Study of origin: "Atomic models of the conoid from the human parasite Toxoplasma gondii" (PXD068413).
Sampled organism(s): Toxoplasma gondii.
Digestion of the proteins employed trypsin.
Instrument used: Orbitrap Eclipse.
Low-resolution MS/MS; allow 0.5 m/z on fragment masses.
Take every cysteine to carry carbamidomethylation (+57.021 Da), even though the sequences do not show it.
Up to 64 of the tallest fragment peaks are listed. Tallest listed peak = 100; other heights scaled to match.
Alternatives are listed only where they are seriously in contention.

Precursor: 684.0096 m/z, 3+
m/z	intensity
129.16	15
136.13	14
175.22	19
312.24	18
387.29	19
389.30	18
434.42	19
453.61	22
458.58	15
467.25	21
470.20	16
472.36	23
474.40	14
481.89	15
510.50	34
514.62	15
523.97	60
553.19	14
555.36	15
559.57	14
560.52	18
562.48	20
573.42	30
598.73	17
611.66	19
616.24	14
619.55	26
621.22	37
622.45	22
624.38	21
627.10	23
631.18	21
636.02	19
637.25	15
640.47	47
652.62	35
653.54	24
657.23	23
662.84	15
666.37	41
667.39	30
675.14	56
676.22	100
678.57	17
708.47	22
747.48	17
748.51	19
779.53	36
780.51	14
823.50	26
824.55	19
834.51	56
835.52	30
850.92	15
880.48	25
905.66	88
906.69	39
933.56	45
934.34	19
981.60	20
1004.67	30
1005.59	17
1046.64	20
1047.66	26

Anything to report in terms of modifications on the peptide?
Yes. Mods: oxidation on M1.

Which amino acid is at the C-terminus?
Lysine [K].

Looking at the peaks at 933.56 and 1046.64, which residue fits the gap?
For a gap of 113.08, the match is leucine or isoleucine (L/I), with residue mass 113.08.

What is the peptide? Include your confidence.
M[Oxidation]KEATSDPGLVASAGTEGGKK
Probability correct: 0.99
Next best: none

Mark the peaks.
389.30 → y4
619.55 → y6
676.22 → y7
747.48 → y8
834.51 → y9
905.66 → y10
453.61 → y10²⁺
1004.67 → y11
559.57 → y12²⁺
823.50 → y18²⁺
779.53 → b7
933.56 → b9
467.25 → b9²⁺
1046.64 → b10
523.97 → b10²⁺
573.42 → b11²⁺
652.62 → b13²⁺
387.29 → b3-H2O
780.51 → b7 13C
835.52 → y9 13C
906.69 → y10 13C
1005.59 → y11 13C